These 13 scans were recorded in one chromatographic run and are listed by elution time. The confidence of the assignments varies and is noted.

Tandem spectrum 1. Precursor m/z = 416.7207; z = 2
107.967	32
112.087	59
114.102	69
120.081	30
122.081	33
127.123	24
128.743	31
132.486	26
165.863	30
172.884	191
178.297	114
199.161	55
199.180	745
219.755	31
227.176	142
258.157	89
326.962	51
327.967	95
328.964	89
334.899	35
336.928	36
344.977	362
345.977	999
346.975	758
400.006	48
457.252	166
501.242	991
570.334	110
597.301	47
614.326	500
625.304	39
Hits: unknown

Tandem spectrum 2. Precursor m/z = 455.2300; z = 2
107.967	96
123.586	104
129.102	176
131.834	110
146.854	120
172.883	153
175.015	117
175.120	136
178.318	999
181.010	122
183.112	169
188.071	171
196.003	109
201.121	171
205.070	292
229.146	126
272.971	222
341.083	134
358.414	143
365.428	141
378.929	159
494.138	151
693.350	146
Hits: unidentified

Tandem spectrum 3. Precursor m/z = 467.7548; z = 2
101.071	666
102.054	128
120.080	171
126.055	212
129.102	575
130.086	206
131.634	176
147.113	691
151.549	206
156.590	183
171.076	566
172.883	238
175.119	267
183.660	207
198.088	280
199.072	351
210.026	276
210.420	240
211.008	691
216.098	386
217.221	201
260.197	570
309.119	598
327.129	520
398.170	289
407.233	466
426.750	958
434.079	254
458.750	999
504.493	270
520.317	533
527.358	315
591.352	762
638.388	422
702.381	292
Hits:
  QSQALM[+15.9949]LK (0.99)
Theoretical neutral mass: 933.4954 Da; Backbone bonds with an ion: 6 of 7
Peak identities:
prec-H2O++	458.750
y5+	591.352
y1+	147.113
a1+	101.071
y1-H2O+	129.102
y2+	260.197
y4+	520.317
b3-NH3+	327.129
y3+	407.233
b2+	216.098
b2-NH3+	199.072
y5-CH4SO+	527.358
y6-NH3+	702.381
b4-NH3+	398.170
b2-H2O+	198.088
y1-NH3+	130.086

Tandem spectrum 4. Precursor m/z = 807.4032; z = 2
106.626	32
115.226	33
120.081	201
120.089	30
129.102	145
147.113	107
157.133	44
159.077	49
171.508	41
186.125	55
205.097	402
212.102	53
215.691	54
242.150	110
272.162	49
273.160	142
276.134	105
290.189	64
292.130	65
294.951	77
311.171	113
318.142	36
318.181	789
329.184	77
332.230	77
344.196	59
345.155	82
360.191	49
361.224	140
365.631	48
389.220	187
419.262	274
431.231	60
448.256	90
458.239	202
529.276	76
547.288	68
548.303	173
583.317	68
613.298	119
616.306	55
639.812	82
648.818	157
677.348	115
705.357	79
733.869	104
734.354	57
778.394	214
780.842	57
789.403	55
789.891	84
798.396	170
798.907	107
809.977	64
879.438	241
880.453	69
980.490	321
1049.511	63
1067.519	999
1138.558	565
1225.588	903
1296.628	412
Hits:
  FGLASASTTTEESGKK (0.99)
Theoretical neutral mass: 1612.7944 Da; Backbone bonds with an ion: 14 of 15
Peak identities:
y10+	1067.519
y12+	1225.588
b3+	318.181
y11+	1138.558
y13+	1296.628
b2+	205.097
y9+	980.490
y4+	419.262
y8+	879.438
y7+	778.394
b5-H2O+	458.239
imm(F)	120.081
b4+	389.220
y5+	548.303
prec-H2O++	798.396
y13++	648.818
y1-H2O+	129.102
a4+	361.224
y12++	613.298
y6+	677.348
int. GLA	242.150
y1+	147.113
y15++	733.869
y13-H2O++	639.812
y14++	705.357
y3+	332.230
int. GLAS	329.184
b6-H2O+	529.276
b6+	547.288
a3+	290.189
y10-H2O+	1049.511
b15++	734.354
b7-H2O+	616.306
int. GK	186.125
int. LAS	272.162
int. AS	159.077

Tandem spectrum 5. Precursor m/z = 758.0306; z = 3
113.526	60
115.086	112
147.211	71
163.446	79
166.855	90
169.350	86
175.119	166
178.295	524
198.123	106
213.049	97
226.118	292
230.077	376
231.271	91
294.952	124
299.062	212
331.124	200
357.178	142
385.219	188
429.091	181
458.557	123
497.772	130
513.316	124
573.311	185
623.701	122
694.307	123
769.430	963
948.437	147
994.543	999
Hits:
  NDTPSATSTSTNTPQPVNNAVR (0.90)
Theoretical neutral mass: 2271.0727 Da; Backbone bonds with an ion: 6 of 21
Peak identities:
y9+	994.543
y7+	769.430
b2+	230.077
int. PQ	226.118
b3+	331.124
y7++	385.219
y5+	573.311
y1+	175.119
int. TPSA	357.178
y9++	497.772
int. PQ-CO	198.123
b2-NH3+	213.049

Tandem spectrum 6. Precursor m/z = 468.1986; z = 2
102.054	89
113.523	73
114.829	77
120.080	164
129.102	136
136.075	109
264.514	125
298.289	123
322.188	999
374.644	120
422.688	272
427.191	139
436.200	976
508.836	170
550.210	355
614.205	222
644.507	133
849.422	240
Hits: no reliable match

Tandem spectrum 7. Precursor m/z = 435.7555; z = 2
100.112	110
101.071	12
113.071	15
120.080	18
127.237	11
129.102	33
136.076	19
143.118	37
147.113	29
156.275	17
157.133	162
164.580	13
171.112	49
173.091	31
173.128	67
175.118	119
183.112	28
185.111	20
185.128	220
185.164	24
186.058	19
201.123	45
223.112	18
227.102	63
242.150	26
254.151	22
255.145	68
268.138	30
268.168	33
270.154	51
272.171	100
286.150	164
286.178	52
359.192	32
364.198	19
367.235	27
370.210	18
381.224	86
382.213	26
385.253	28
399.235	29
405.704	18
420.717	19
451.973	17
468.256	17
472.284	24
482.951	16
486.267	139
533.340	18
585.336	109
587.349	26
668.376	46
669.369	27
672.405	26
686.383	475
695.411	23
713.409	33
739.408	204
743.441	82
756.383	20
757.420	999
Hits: no reliable match

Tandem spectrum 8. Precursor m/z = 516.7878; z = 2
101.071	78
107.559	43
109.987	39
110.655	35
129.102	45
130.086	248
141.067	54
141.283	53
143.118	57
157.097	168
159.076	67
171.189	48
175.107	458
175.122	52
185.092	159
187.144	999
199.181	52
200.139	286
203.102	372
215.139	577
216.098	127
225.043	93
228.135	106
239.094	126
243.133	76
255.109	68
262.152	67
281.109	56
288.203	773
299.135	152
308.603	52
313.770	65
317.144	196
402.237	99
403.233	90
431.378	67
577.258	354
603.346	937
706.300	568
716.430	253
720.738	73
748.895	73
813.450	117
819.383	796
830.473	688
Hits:
  TTNISIDLR (0.99)
Theoretical neutral mass: 1031.5611 Da; Backbone bonds with an ion: 5 of 8
Peak identities:
y5+	603.346
y2+	288.203
y7+	830.473
a2+	175.107
b2+	203.102
int. NI-CO	200.139
y6+	716.430
b3+	317.144
b2-H2O+	185.092
b3-H2O+	299.135
int. TN	216.098
y7-NH3+	813.450
int. NI	228.135
y3+	403.233

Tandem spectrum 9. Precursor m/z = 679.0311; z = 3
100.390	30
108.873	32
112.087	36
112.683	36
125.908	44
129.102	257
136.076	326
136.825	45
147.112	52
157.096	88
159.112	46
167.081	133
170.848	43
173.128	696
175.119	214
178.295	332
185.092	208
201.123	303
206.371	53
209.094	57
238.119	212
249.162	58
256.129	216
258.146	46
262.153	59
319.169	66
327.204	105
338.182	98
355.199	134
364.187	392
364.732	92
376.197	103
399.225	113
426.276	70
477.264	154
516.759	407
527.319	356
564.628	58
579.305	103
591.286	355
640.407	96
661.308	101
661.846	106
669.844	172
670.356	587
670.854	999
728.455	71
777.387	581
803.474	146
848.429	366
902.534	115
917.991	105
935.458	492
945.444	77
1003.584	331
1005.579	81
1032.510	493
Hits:
  SLYIKPSLTPSAVSNTNSR (0.99)
Theoretical neutral mass: 2034.0746 Da; Backbone bonds with an ion: 11 of 18
Peak identities:
a2+	173.128
y7+	777.387
y10+	1032.510
y9+	935.458
y10++	516.759
b3+	364.187
y8+	848.429
y5+	591.286
b9+	1003.584
imm(Y)	136.076
b2+	201.123
int. PSA	256.129
y1+	175.119
int. PSA-H2O	238.119
int. PS	185.092
int. PSAV	355.199
int. PS-H2O	167.081
b8+	902.534
int. PSLT	399.225
y17++	917.991
y3+	376.197
int. PS-CO	157.096
y2+	262.153
int. SAV	258.146
imm(R-NH3)	112.087

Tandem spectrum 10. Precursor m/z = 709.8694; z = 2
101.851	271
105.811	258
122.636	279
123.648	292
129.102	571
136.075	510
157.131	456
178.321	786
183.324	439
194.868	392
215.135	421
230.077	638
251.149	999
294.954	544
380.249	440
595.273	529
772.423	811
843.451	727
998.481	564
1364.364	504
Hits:
  LHGLPEEYLYGK (0.60)
Peak identities:
b2+	251.149
y1-H2O+	129.102
y8+	998.481
imm(Y)	136.075

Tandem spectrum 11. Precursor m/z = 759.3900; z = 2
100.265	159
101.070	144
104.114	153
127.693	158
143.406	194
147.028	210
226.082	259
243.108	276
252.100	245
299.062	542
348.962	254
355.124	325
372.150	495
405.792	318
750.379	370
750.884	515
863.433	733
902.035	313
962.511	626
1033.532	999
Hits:
  QNEIAVDQAVFQR (0.90)
Theoretical neutral mass: 1516.7634 Da; Backbone bonds with an ion: 4 of 12
Peak identities:
y9+	1033.532
y7+	863.433
prec-H2O++ isotope	750.884
b3+	372.150
prec-H2O++	750.379
b3-NH3+	355.124
b2+	243.108
b2-NH3+	226.082
a1+	101.070

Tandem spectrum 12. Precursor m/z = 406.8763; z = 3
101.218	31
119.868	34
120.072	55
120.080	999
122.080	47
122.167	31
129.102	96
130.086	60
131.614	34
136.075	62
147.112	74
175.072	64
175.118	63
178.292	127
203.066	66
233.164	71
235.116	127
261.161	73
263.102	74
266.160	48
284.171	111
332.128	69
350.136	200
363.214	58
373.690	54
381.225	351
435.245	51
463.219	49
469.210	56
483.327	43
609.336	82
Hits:
  FSDFLLDPHK (0.85)
Theoretical neutral mass: 1217.6081 Da; Backbone bonds with an ion: 5 of 9
Peak identities:
imm(F)	120.080
y3+	381.225
b3+	350.136
y2+	284.171
y1-H2O+	129.102
y5+	609.336
int. DF	263.102
y1+	147.112
int. FL	261.161
int. FL-CO	233.164
b3-H2O+	332.128
int. SD	203.066
int. SD-CO	175.072
y1-NH3+	130.086
y3-H2O+	363.214
y7++	435.245
int. SDFL	463.219
y2-H2O+	266.160

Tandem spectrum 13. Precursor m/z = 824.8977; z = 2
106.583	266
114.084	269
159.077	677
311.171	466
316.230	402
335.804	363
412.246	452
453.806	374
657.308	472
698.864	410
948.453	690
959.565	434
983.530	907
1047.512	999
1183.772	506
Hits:
  SAEQSVVSFGSLM[+15.9949]YK (0.60)
Peak identities:
y9+	1047.512
y8+	948.453
b2+	159.077

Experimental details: Sample source (organism): Xenopus laevis. Recorded for this sample: material: egg extract replicating chromatin; fraction: band 04. Cleavage enzyme: trypsin. The peptides were measured on Orbitrap Fusion Lumos.